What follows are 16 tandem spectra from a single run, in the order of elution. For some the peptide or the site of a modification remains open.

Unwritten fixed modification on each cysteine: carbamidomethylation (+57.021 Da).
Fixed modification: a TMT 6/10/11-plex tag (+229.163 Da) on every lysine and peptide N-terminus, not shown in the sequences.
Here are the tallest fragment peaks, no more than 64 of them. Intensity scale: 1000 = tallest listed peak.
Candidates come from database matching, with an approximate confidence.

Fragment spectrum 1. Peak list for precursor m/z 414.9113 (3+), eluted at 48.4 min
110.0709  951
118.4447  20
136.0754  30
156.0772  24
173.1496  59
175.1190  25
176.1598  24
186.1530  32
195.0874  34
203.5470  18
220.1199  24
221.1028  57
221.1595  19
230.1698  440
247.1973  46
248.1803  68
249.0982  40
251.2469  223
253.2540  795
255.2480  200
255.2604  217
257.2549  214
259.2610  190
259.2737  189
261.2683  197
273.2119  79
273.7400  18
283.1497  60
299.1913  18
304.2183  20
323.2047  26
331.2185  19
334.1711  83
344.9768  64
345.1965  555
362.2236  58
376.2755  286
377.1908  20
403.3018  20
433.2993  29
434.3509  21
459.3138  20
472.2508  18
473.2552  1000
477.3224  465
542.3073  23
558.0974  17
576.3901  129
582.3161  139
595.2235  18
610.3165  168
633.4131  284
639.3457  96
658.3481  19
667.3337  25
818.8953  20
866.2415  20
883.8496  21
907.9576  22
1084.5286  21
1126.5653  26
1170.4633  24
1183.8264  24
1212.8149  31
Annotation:
- immonium H, 110.0709
- HG internal, 195.0874
- tag ion, 230.1698
- b4²⁺, 334.1711
- b1, 345.1965
- y1, 376.2755
- y2-H2O, 459.3138
- b2, 473.2552
- y2, 477.3224
- y3, 576.3901
- a3, 582.3161
- b3, 610.3165
- y4, 633.4131
- b4, 667.3337
Top hit: N(deam)QHGVTK, 99%
From protein: Proteasome subunit beta (MGAL_10B001090, A0A8B6C1U6)
Location: 177-183
Species: Mytilus galloprovincialis
Observed mass: 1241.712 Da

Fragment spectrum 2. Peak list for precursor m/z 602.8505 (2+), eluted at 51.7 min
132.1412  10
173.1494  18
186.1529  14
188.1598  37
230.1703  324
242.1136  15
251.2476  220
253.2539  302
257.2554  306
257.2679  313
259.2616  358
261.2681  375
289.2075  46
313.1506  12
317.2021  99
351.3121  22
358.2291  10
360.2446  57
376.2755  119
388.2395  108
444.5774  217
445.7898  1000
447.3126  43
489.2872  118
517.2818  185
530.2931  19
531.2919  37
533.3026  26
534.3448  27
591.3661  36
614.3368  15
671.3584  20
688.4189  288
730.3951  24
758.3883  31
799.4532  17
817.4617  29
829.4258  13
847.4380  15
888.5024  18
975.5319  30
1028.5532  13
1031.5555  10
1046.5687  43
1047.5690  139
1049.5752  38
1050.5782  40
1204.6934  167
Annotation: none made
Top hit: unassigned
Observed mass: 1203.686 Da

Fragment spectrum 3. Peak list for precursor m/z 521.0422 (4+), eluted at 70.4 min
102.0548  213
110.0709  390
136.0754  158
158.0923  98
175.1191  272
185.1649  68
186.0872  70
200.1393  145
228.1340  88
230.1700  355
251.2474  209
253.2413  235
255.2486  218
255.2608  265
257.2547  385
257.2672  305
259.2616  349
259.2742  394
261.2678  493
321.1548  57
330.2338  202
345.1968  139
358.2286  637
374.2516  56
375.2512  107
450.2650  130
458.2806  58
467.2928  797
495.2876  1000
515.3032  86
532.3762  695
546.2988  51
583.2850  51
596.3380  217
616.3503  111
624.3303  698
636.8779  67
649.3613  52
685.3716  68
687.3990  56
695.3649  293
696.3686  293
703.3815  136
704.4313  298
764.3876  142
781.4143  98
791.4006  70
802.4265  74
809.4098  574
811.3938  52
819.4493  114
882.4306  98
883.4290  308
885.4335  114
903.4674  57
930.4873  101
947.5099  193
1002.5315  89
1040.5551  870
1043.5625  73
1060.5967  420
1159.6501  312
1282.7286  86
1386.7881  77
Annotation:
- immonium E, 102.0548
- immonium H, 110.0709
- y1-NH3, 158.0923
- y1, 175.1191
- AN internal, 186.0872
- NI-CO internal, 200.1393
- NI internal, 228.1340
- tag ion, 230.1700
- a1, 330.2338
- b1, 358.2286
- a2, 467.2928
- b2, 495.2876
- y2, 532.3762
- a3, 596.3380
- b3, 624.3303
- y9²⁺, 636.8779
- y4-NH3, 687.3990
- b4, 695.3649
- y4, 704.4313
- a5, 781.4143
- b5-H2O, 791.4006
- y5-NH3, 802.4265
- b5, 809.4098
- y5, 819.4493
- y6-NH3, 930.4873
- y6, 947.5099
- y7-NH3, 1043.5625
- y7, 1060.5967
- y10, 1386.7881
Top hit: QHEANIVLQN(deam)GDKR, 99%
Observed mass: 2080.140 Da

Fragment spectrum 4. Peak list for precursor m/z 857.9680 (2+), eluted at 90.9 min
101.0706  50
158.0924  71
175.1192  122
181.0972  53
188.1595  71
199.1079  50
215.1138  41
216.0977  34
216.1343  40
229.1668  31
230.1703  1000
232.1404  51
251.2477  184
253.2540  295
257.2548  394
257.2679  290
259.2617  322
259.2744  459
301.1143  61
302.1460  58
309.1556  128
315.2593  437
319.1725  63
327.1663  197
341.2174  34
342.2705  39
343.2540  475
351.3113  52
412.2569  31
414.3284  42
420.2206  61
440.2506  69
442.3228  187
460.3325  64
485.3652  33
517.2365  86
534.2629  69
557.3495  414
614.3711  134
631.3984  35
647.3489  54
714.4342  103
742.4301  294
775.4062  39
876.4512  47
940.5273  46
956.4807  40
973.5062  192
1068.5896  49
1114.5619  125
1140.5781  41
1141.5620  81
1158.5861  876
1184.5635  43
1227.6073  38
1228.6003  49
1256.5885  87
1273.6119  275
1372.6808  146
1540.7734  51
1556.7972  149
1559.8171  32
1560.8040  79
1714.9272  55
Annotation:
- immonium Q, 101.0706
- y1-NH3, 158.0924
- y1, 175.1192
- PT-H2O internal, 181.0972
- PT internal, 199.1079
- y2-NH3, 215.1138
- NT internal, 216.0977
- tag ion, 230.1703
- y2, 232.1404
- N(deam)GQ internal, 301.1143
- y3-NH3, 302.1460
- QPT-H2O internal, 309.1556
- a1, 315.2593
- y3, 319.1725
- QPT internal, 327.1663
- b1, 343.2540
- a2, 414.3284
- y4, 420.2206
- PTQI internal, 440.2506
- b2, 442.3228
- y5-NH3, 517.2365
- y5, 534.2629
- b3, 557.3495
- b4, 614.3711
- y6, 647.3489
- a5, 714.4342
- b5, 742.4301
- y7, 775.4062
- y8, 876.4512
- b7, 940.5273
- y9-NH3, 956.4807
- y9, 973.5062
- b8, 1068.5896
- y11-H2O, 1140.5781
- y11-NH3, 1141.5620
- y11, 1158.5861
- y12-NH3, 1256.5885
- y12, 1273.6119
- y13, 1372.6808
- parent, 1714.9272
Top hit: IVN(deam)GQPTQINTSGR, 99%
From protein: Hemicentin (MGAL_10B047027, A0A8B6FU41)
Location: 1583-1596
Species: Mytilus galloprovincialis
Observed mass: 1713.921 Da

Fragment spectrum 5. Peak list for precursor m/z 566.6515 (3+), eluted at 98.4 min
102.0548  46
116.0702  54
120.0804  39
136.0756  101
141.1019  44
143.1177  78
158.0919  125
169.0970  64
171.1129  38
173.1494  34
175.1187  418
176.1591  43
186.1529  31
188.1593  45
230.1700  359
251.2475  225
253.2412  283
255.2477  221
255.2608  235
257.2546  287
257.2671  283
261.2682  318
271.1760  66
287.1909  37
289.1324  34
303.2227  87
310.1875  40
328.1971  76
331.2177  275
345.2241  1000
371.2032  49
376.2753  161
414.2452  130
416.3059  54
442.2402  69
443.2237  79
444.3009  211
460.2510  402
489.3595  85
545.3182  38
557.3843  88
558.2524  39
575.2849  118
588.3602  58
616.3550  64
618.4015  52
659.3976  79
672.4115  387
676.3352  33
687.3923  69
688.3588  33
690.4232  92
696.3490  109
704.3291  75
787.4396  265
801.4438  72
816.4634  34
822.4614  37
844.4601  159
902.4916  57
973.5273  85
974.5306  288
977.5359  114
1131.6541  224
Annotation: none made
Top hit: not identified
Observed mass: 1696.933 Da

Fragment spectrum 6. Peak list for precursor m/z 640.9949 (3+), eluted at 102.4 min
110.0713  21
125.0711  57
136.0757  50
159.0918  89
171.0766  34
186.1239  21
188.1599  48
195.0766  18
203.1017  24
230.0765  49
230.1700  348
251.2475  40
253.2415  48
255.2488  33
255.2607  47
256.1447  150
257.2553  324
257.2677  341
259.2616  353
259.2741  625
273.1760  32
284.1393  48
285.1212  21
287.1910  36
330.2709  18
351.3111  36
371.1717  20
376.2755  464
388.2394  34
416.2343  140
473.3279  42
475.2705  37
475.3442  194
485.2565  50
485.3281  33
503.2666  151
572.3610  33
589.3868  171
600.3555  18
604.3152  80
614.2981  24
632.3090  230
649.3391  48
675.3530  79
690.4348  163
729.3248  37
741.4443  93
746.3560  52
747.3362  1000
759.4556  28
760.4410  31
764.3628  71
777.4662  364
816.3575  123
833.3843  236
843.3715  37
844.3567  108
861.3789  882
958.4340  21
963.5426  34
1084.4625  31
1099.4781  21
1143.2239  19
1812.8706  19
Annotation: none made
Top hit: unidentified
Observed mass: 1919.963 Da

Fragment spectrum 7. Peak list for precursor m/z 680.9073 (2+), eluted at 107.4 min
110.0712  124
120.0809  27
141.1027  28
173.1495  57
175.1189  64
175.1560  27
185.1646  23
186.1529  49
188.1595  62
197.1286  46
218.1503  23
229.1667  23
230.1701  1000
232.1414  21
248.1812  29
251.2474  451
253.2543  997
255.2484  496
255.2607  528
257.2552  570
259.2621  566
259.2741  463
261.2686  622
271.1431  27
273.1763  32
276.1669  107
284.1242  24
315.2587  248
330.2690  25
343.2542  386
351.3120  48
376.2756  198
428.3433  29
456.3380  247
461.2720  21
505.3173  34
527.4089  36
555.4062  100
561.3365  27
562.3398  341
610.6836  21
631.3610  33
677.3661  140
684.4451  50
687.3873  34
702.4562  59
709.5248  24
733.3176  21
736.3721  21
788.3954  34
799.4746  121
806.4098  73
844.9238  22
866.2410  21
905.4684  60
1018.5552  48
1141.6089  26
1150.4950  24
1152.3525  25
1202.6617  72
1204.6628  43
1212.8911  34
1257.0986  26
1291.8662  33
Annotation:
- tag ion, 230.1701
- a1, 315.2587
- b1, 343.2542
- y1, 376.2756
- a2, 428.3433
- b2, 456.3380
- y2, 505.3173
- a3, 527.4089
- b3, 555.4062
- y3, 562.3398
- y4, 677.3661
- b4, 684.4451
- y5-H2O, 788.3954
- b5, 799.4746
- y5, 806.4098
- y6, 905.4684
- y7, 1018.5552
Top hit: LLVEN(deam)GEK, 99%
From protein: Nuclear pore complex protein Nup62 (MGAL_10B093060, A0A8B6BKB3)
Location: 416-423
Species: Mytilus galloprovincialis
Observed mass: 1359.800 Da

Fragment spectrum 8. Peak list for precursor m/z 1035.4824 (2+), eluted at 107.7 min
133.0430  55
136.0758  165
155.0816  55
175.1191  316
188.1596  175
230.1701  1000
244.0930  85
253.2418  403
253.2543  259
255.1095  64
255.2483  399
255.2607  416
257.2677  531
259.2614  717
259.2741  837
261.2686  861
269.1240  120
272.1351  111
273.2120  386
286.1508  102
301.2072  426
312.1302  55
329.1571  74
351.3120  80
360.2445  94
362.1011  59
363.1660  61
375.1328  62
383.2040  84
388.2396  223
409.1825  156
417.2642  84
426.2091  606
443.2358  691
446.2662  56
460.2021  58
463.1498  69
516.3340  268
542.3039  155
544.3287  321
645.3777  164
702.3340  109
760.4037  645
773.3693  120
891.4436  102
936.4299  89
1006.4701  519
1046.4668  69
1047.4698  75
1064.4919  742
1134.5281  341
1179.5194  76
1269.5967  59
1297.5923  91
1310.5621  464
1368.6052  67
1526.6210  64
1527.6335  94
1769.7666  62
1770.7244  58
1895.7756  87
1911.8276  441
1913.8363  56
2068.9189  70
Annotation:
- immonium C(cam), 133.0430
- immonium Y, 136.0758
- PG internal, 155.0816
- y1, 175.1191
- tag ion, 230.1701
- DQ internal, 244.0930
- PGN internal, 269.1240
- y2-NH3, 272.1351
- a1, 273.2120
- b1, 301.2072
- y3-NH3, 329.1571
- a2, 360.2445
- DMD internal, 362.1011
- QYA internal, 363.1660
- MDQ internal, 375.1328
- b2, 388.2396
- a3, 417.2642
- y4-NH3, 426.2091
- y4, 443.2358
- TDMD internal, 463.1498
- a4, 516.3340
- y5, 542.3039
- b4, 544.3287
- b5, 645.3777
- y6, 702.3340
- b6, 760.4037
- y7, 773.3693
- b7, 891.4436
- y8, 936.4299
- b8, 1006.4701
- y9-NH3, 1047.4698
- y9, 1064.4919
- b9, 1134.5281
- y10, 1179.5194
- a10, 1269.5967
- b10, 1297.5923
- y11, 1310.5621
- y16, 1769.7666
Top hit: ASGVTDMDQYACVPGNR, 75%
Observed mass: 2068.950 Da

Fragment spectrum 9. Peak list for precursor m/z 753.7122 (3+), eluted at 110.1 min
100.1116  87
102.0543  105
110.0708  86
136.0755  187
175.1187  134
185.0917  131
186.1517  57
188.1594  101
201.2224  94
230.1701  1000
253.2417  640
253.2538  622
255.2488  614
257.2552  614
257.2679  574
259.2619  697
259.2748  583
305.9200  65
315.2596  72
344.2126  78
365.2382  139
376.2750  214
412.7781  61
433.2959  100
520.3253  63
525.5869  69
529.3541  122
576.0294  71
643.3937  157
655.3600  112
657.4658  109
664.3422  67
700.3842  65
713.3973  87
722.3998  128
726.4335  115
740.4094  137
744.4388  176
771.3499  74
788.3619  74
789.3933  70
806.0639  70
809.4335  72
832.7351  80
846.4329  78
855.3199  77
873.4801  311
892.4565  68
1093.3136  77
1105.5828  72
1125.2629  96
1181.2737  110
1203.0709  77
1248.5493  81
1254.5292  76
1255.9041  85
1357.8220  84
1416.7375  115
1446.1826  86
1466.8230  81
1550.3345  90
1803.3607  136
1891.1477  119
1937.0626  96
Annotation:
- immonium E, 102.0543
- immonium Y, 136.0755
- tag ion, 230.1701
- y1, 376.2750
- y2, 433.2959
- y3, 520.3253
- b3, 529.3541
- b4, 643.3937
- y5-H2O, 722.3998
- b5-H2O, 726.4335
- y5, 740.4094
- b5, 744.4388
- b6, 873.4801
- b8, 1105.5828
Top hit: VTVNTEMTPDSN(deam)GYSGK, 90%
From protein: VWFD domain-containing protein (MGAL_10B075027, A0A8B6DL53)
Location: 374-390
Species: Mytilus galloprovincialis
Observed mass: 2258.115 Da

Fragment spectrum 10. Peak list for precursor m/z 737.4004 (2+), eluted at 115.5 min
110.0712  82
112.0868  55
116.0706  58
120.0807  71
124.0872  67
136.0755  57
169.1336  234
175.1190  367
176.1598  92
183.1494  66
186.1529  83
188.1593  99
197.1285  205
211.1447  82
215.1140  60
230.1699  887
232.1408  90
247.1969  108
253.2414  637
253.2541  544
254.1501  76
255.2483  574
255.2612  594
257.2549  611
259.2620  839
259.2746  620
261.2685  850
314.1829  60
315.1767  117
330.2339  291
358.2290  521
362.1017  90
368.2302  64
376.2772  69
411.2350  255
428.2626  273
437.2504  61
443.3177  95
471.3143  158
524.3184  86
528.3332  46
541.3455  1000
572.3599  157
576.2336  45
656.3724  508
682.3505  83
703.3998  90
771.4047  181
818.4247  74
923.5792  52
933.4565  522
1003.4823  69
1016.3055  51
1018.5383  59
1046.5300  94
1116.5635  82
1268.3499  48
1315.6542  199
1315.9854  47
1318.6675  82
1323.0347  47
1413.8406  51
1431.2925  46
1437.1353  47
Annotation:
- immonium R-NH3, 112.0868
- y1, 175.1190
- y2-NH3, 215.1140
- tag ion, 230.1699
- y2, 232.1408
- PVG internal, 254.1501
- y3-NH3, 314.1829
- a1, 330.2339
- b1, 358.2290
- MN(deam)D internal, 362.1017
- y4-NH3, 411.2350
- y4, 428.2626
- a2, 443.3177
- b2, 471.3143
- y5-NH3, 524.3184
- y5, 541.3455
- b3, 572.3599
- y6, 656.3724
- b4, 703.3998
- y7, 771.4047
- b5, 818.4247
- b6, 933.4565
- y9, 1003.4823
- a7, 1018.5383
- b7, 1046.5300
- y10, 1116.5635
Top hit: QITMN(deam)DLPVGR, 99%
From protein: Thioredoxin peroxidase (MGAL_10B074677, A0A8B6GQK5)
Location: 196-206
Species: Mytilus galloprovincialis
Observed mass: 1472.786 Da

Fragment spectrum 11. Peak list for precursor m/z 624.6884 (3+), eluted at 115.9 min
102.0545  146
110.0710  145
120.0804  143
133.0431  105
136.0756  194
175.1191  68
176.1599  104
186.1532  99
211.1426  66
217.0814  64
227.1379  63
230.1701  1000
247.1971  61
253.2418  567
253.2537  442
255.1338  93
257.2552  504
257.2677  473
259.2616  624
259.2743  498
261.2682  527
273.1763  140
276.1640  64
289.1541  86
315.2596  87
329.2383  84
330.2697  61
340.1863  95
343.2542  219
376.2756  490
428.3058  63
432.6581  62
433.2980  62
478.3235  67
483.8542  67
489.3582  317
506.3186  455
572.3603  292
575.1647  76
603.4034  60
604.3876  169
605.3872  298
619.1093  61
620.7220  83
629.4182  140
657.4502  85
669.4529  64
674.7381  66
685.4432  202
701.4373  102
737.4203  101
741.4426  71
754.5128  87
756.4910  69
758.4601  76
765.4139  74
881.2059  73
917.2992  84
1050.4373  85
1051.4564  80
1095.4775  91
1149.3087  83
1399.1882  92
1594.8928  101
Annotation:
- immonium E, 102.0545
- tag ion, 230.1701
- b1, 329.2383
- y1, 376.2756
- b2, 428.3058
- y2, 489.3582
- b4, 572.3603
- y3, 604.3876
- a5, 657.4502
- b5, 685.4432
- y4, 701.4373
- b6, 756.4910
Top hit: VVSGIAN(deam)GENPDLK, 85%; VVSGIANGEN(deam)PDLK, 5%
From protein: Neural cell adhesion molecule (MGAL_10B029499, A0A8B6EE91)
Location: 46-59
Species: Mytilus galloprovincialis
Observed mass: 1871.043 Da

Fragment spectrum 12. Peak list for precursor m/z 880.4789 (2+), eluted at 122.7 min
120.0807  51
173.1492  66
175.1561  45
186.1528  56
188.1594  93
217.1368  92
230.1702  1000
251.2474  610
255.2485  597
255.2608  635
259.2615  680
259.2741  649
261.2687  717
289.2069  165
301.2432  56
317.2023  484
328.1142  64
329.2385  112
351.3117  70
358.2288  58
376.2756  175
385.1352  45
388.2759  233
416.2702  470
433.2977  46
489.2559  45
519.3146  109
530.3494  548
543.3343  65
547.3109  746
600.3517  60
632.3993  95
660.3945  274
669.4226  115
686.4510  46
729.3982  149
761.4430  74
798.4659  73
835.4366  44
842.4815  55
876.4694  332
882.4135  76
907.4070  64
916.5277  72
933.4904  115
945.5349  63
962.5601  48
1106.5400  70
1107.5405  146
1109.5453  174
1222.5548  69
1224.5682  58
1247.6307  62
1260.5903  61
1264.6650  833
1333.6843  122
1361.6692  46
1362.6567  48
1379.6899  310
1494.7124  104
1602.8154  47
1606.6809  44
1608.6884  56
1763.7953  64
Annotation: none made
Top hit: unknown
Observed mass: 1758.943 Da

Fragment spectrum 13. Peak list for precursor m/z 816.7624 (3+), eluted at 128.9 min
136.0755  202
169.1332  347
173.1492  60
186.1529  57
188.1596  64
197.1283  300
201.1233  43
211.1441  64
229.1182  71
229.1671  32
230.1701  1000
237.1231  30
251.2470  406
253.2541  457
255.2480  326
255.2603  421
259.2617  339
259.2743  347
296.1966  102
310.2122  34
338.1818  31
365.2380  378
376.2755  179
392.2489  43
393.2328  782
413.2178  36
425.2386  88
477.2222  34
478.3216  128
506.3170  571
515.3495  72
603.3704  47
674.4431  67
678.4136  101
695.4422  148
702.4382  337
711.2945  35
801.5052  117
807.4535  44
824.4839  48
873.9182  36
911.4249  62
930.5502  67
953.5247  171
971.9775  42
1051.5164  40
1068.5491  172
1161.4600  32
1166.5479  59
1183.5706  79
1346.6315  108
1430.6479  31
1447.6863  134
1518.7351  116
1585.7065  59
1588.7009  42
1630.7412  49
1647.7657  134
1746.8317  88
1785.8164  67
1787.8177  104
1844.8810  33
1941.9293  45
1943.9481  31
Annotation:
- immonium Y, 136.0755
- PV-CO internal, 169.1332
- PV internal, 197.1283
- VE-CO internal, 201.1233
- LP internal, 211.1441
- VE internal, 229.1182
- tag ion, 230.1701
- PVV internal, 296.1966
- LPV internal, 310.2122
- a1, 365.2380
- y1, 376.2755
- b1, 393.2328
- PVVE internal, 425.2386
- a2, 478.3216
- b2, 506.3170
- y2-NH3, 515.3495
- b3, 603.3704
- a4, 674.4431
- y3-NH3, 678.4136
- y3, 695.4422
- b4, 702.4382
- b5, 801.5052
- y4-NH3, 807.4535
- y4, 824.4839
- y12²⁺, 873.9182
- b6, 930.5502
- y5, 953.5247
- y14²⁺, 971.9775
- y6-NH3, 1051.5164
- y6, 1068.5491
- y7-NH3, 1166.5479
- y7, 1183.5706
- y8, 1346.6315
- y9-NH3, 1430.6479
- y9, 1447.6863
- y10, 1518.7351
- y11-NH3, 1630.7412
- y11, 1647.7657
- y12, 1746.8317
Top hit: YLPVVEATYDDEEYRK, 99%
From protein: Hemicentin (MGAL_10B047027, A0A8B6FU41)
Location: 2740-2755
Species: Mytilus galloprovincialis
Observed mass: 2447.265 Da

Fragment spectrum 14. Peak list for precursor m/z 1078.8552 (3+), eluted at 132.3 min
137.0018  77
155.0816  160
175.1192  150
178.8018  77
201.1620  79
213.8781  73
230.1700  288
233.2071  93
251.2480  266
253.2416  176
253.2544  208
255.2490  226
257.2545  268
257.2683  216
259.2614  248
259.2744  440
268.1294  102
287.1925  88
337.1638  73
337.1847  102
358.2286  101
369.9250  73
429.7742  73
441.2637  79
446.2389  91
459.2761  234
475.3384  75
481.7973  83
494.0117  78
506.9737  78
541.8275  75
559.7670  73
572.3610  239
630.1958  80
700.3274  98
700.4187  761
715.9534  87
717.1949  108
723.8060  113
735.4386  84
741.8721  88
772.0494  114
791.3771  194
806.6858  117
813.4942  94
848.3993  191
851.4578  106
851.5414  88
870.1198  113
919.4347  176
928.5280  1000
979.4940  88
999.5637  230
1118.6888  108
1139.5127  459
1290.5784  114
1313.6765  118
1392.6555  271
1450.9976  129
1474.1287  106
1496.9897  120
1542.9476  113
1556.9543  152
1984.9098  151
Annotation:
- PG internal, 155.0816
- y1, 175.1192
- tag ion, 230.1700
- b1, 287.1925
- b2, 358.2286
- b3-H2O, 441.2637
- b3, 459.2761
- b4, 572.3610
- b5, 700.4187
- y7, 791.3771
- b6, 813.4942
- y8, 848.3993
- y9, 919.4347
- b7, 928.5280
- b8, 999.5637
- y11, 1139.5127
- y14, 1392.6555
Top hit: GATLQIDAPSTQN(deam)GEEPGVGYAGPGSNFNR, 85%
From protein: HSac2 domain-containing protein (MGAL_10B085718, A0A8B6HL43)
Location: 29-58
Species: Mytilus galloprovincialis
Observed mass: 3233.544 Da

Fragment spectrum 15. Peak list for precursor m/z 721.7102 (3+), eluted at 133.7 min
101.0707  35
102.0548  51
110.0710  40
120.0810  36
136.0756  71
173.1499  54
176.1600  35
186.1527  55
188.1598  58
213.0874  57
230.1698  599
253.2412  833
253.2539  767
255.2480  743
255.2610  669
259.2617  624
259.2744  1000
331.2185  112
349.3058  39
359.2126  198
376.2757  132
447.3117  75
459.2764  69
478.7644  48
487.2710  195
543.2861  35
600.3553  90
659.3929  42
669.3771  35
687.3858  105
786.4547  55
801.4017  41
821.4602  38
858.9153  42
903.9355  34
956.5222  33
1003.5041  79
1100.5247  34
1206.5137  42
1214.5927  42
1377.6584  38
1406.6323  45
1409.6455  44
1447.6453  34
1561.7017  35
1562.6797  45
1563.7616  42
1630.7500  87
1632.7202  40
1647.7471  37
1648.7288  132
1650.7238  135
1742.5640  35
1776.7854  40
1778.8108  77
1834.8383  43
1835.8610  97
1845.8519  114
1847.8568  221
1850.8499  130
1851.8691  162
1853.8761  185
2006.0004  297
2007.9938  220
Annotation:
- immonium Q, 101.0707
- immonium E, 102.0548
- immonium Y, 136.0756
- tag ion, 230.1698
- a1, 331.2185
- b1, 359.2126
- y1, 376.2757
- y2, 447.3117
- a2, 459.2764
- y7²⁺, 478.7644
- b2, 487.2710
- y8²⁺, 543.2861
- b3, 600.3553
- a4, 659.3929
- b4-H2O, 669.3771
- b4, 687.3858
- b5, 786.4547
- y7, 956.5222
- y10, 1377.6584
- y12, 1563.7616
Top hit: EQLSVYEELSGTEAK and a sodium ion in place of a proton (+21.982 Da), position not fixed by the fragments, 40%
Observed mass: 2162.109 Da

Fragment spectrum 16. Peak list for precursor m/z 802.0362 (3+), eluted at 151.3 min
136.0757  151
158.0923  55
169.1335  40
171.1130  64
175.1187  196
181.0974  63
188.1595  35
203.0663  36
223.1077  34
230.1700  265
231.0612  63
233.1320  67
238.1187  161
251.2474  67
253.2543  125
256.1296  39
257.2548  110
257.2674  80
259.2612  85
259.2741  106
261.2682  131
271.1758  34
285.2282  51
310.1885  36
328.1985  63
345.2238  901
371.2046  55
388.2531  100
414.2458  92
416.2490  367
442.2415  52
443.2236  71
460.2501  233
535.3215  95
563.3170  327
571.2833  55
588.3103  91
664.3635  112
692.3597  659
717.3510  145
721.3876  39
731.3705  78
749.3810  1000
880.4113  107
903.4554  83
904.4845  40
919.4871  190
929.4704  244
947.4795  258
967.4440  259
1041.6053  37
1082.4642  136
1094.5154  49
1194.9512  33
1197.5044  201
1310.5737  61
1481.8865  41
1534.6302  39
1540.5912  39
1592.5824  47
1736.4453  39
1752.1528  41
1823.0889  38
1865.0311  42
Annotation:
- immonium Y, 136.0757
- y1-NH3, 158.0923
- GI internal, 171.1130
- y1, 175.1187
- DS internal, 203.0663
- tag ion, 230.1700
- DD internal, 231.0612
- GPT-H2O internal, 238.1187
- GPT internal, 256.1296
- y2-NH3, 271.1758
- y3-NH3, 328.1985
- y3, 345.2238
- a1, 388.2531
- b1, 416.2490
- y4-H2O, 442.2415
- y4-NH3, 443.2236
- y4, 460.2501
- a2, 535.3215
- b2, 563.3170
- y5-NH3, 571.2833
- y5, 588.3103
- a3, 664.3635
- b3, 692.3597
- y6, 717.3510
- a4, 721.3876
- b4-H2O, 731.3705
- b4, 749.3810
- y7, 880.4113
- a6, 919.4871
- b6-H2O, 929.4704
- b6, 947.4795
- y8, 967.4440
- y9, 1082.4642
- b7, 1094.5154
- y10, 1197.5044
- y11, 1310.5737
Top hit: WFEGPTM(ox)IDDSYEQN(deam)GIR, 99%
From protein: Ig-like domain-containing protein (MGAL_10B033035, A0A8B6EE65)
Location: 57-74
Species: Mytilus galloprovincialis
Observed mass: 2403.087 Da

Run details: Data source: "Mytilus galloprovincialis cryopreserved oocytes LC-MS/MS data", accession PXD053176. This one is from Mytilus galloprovincialis. Sample conditions: material: oocytes; multiplexed conditions: seawater control, DMSO 1.5 M, ethylene glycol 1.5 M, each cryoprotectant with flash freezing or monitored slow freezing; fraction: 3. The peptides come from proteins digested with trypsin. Spectra from LTQ Orbitrap Elite.